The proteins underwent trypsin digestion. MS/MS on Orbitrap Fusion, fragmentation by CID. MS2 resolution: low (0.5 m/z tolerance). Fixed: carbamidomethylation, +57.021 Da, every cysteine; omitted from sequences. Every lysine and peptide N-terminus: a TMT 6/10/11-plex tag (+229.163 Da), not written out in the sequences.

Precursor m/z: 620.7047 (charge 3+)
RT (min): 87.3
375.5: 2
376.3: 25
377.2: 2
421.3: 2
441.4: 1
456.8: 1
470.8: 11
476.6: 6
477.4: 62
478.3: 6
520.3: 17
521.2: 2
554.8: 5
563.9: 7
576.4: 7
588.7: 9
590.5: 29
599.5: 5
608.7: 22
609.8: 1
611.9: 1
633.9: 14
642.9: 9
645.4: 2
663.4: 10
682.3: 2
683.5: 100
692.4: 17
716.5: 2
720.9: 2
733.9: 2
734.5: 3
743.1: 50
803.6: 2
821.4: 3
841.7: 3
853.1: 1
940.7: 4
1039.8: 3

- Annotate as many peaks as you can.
  y1 +K = 376.3; y2 +T = 477.4; y3 +V = 576.4; y4 +S = 663.4; y5 +A = 734.5; y6 +S = 821.4; b7 = 841.7; b8 +V = 940.7; b8++ = 470.8; b9 +V = 1039.8; b9++ = 520.3; b10++ +S = 563.9; b11++ +A = 599.5; b12++ +S = 642.9; b13++ +V = 692.4; b14++ +T = 743.1; y6-H2O = 803.6; b10-H2O++ = 554.8; b11-H2O++ = 590.5; b12-H2O++ = 633.9; b13-H2O++ = 683.5; b14-H2O++ = 733.9; y1 isotope = 377.2; y2 isotope = 478.3

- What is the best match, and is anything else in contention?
  #1 AINQAGGVVSASVTK 99%